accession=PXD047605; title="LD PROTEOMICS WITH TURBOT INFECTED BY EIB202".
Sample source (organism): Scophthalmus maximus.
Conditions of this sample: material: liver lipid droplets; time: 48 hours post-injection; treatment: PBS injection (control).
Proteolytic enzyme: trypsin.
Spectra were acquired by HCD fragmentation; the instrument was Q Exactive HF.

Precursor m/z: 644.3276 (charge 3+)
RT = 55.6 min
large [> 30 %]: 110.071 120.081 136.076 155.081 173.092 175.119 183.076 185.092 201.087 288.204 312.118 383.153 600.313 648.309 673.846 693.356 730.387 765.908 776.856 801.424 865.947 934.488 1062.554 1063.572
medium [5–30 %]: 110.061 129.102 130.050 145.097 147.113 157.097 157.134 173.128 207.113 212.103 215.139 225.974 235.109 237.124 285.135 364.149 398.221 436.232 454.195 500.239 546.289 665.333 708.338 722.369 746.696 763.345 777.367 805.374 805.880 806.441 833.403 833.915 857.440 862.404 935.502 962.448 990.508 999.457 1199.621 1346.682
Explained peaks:
mz,ion
175.119,y1
288.204,y2
546.289,y4
693.356,y5
806.441,y6
1062.554,y8
1199.621,y9
600.313,y9^2
1346.682,y10
673.846,y10^2
730.387,y11^2
765.908,y12^2
801.424,y13^2
865.947,y14^2
201.087,b2
665.333,y10-17^2
857.440,y14-17^2
183.076,b2-18
312.118,b3-18
383.153,b4-18
454.195,b5-18
173.092,a2
285.135,int FH
398.221,int IFH
110.071,immonium H
120.081,immonium F
Plausible peptides:
- EAEAAIFHQQLFEELR	0.99
PTMs: none; Calculated monoisotopic mass: 1929.9585 Da